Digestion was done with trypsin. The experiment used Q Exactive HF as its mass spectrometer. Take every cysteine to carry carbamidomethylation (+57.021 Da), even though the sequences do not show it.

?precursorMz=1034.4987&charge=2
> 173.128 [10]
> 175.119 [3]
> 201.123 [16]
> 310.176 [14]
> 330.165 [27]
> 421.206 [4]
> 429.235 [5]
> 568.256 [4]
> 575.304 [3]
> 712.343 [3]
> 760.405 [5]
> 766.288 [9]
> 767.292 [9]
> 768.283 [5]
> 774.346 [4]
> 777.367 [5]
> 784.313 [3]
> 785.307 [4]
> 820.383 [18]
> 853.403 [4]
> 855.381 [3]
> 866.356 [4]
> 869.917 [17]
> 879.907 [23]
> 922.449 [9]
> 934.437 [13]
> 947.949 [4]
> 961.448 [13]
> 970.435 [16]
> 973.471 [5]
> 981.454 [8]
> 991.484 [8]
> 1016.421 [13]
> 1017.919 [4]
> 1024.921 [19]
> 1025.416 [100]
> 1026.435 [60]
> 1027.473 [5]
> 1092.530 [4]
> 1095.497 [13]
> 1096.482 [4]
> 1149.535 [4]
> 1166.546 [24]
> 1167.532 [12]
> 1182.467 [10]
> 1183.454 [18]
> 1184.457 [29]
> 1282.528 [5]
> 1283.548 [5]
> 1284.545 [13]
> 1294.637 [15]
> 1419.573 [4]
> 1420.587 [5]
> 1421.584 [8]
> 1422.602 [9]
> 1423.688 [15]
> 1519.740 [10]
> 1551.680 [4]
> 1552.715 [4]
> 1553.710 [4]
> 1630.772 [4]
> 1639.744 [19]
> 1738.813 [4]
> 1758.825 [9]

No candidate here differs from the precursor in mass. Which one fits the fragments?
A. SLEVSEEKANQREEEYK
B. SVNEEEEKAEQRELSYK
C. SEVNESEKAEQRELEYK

Option A.

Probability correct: 99%
Peak assignments:
173.13	a2
201.12	b2
310.18	y2
330.17	b3
421.21	y3-H2O
429.24	b4
568.26	y4
712.34	y11++
774.35	b7
820.38	y13++
853.40	y6
869.92	y14++
879.91	b15++
934.44	y15++
961.45	b16++
973.47	b9
981.45	y7
1095.50	y8
1149.54	y9-NH3
1166.55	y9
1294.64	y10
1423.69	y11
1552.72	y12
1553.71	y12 isotope
1639.74	y13
1738.81	y14
1758.83	b15